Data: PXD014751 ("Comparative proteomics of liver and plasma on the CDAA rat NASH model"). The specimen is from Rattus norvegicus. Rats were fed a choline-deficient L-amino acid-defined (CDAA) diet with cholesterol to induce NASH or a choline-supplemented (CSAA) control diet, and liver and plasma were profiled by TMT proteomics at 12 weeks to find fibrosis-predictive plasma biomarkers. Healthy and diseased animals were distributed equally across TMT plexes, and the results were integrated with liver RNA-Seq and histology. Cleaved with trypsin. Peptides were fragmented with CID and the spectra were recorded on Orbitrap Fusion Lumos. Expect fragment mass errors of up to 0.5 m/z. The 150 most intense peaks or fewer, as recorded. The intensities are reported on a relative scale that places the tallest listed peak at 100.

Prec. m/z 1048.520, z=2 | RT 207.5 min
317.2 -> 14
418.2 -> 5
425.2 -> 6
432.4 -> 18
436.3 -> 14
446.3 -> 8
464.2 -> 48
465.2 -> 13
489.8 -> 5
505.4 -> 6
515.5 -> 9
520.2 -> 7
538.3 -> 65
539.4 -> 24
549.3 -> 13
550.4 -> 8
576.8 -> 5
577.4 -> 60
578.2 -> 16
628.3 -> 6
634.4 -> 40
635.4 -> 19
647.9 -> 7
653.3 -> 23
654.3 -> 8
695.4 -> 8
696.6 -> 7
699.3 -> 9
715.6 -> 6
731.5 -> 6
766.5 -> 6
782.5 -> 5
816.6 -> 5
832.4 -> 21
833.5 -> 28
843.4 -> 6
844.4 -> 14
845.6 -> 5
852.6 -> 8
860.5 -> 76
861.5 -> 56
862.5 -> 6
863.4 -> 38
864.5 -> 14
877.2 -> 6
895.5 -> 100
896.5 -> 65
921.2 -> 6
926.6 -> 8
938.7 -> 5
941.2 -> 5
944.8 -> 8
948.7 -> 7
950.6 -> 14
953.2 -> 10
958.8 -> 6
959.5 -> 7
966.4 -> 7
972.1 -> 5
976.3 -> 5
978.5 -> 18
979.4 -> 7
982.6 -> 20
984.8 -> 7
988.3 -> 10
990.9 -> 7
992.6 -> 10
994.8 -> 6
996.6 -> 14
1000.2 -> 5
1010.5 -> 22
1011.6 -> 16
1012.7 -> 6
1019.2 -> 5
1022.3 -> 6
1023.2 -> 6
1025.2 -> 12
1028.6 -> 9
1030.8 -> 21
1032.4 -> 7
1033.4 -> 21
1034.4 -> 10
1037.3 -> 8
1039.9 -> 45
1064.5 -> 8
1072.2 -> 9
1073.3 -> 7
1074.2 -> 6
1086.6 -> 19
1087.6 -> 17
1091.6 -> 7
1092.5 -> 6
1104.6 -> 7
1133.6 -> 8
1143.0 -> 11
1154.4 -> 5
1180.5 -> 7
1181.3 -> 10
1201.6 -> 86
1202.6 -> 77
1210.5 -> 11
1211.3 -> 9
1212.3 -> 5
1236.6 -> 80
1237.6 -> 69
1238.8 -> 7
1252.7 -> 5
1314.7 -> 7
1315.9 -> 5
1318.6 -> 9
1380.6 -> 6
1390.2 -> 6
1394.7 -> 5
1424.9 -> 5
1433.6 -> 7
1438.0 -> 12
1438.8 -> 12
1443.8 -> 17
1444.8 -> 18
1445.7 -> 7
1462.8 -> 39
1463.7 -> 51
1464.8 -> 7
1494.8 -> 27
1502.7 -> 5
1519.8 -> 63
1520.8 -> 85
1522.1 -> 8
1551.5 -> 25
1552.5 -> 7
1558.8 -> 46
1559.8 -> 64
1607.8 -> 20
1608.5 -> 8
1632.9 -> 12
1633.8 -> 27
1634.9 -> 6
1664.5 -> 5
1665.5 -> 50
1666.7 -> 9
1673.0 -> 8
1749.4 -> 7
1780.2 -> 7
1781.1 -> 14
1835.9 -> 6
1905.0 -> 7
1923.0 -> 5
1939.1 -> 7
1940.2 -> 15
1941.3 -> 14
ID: (tmt)-SFLGPEPEDLEDLYSR
Chance of being right: 99%
PTMs: a TMT 6/10/11-plex tag on the N-terminus
Formula: C91[13C]4H143N20[15N]O32
Calculated mass: 2095.0313 Da
Explained intensity: 49%
Protein match: 26S proteasome regulatory subunit 6B (Psmc4, Q63570)
Location: 28-43
Measured neutral mass: 2095.025 Da
Residues the ladder does not order: P7-E8, Y14-R16
Annotation:
y7: 895.5
b9: 1201.6
y10: 1236.6
b9 isotope: 1202.6
b6: 860.5
y10 isotope: 1237.6
y4: 538.3
y7 isotope: 896.5
y13: 1519.8
b3: 577.4
b2: 464.2
b12: 1558.8
prec-H2O++: 1039.9
b4: 634.4
y12: 1462.8
y4 isotope: 539.4
y5: 653.3
y8: 1010.5
a6: 832.4
b8: 1086.6
b4 isotope: 635.4
b11: 1443.8
b3 isotope: 578.2
y8 isotope: 1011.6
b1: 317.2
a2: 436.3
a3: 549.3
b2 isotope: 465.2
y14: 1632.9
y5 isotope: 654.3
b2-H2O: 446.3
b10: 1314.7
b5: 731.5
y3: 425.2
b10 isotope: 1315.9
y6: 782.5
y13-NH3: 1502.7